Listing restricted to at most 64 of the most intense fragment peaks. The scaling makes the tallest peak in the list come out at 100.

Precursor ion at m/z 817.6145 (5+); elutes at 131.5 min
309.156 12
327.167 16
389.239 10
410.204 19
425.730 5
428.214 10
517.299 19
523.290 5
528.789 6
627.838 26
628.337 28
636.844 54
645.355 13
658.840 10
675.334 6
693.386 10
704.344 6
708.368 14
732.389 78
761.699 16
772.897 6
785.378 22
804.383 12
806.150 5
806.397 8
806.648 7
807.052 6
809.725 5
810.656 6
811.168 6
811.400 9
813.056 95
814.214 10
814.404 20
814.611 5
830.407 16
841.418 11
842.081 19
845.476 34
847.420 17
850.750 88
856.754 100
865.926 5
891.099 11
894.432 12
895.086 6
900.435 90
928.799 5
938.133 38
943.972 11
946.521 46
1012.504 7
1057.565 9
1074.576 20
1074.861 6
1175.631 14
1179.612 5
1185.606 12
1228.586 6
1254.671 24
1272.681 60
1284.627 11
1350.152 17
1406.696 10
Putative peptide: EGRVISHAISEHVEDAGVHSGDATLMLPTQTISQGAIEK - 99%
Mods: none | Elemental formula: C173H283N51O61S | Mass error: +0.7 ppm | Taxon: Mus musculus | Neutral mass: 4083.036 Da | Residues whose order the peaks leave open: E1-A8, I9-E11, G21-D22, T24-L25, G35-A36, I37-K39
Peak assignments:
* 309.156 = internal PTQ-H2O
* 327.167 = internal PTQ
* 389.239 = y3
* 425.730 = b8(2+)
* 428.214 = internal PTQT
* 517.299 = y5
* 528.789 = y10-H2O(2+)
* 627.838 = y12-H2O(2+)
* 628.337 = y6-NH3
* 636.844 = y12(2+)
* 645.355 = y6
* 658.840 = b12(2+)
* 675.334 = b19(3+)
* 693.386 = y13(2+)
* 704.344 = b20(3+)
* 708.368 = b13(2+)
* 732.389 = y7
* 761.699 = b22(3+)
* 772.897 = b14(2+)
* 785.378 = b23(3+)
* 814.214 = prec-NH3(5+)
* 830.407 = b15(2+)
* 845.476 = y8
* 847.420 = y25(3+)
* 856.754 = b25(3+)
* 865.926 = b16(2+)
* 894.432 = b17(2+)
* 900.435 = b26(3+)
* 938.133 = b27(3+)
* 943.972 = b18(2+)
* 946.521 = y9
* 1012.504 = b19(2+)
* 1057.565 = y10-NH3
* 1074.576 = y10
* 1175.631 = y11
* 1179.612 = b11
* 1254.671 = y12-H2O
* 1272.681 = y12
* 1284.627 = b25(2+)
* 1350.152 = b26(2+)
* 1406.696 = b27(2+)

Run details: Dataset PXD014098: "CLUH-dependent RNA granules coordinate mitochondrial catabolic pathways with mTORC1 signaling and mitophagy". The specimen is from Mus musculus. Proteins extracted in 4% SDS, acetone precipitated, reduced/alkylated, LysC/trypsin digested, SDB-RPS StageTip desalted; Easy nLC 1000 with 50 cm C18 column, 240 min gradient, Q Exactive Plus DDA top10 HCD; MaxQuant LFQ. Sample details: material: primary hepatocytes; genotype: liver-specific Cluh knockout. The proteins were cleaved with trypsin. Which fragmentation method? HCD.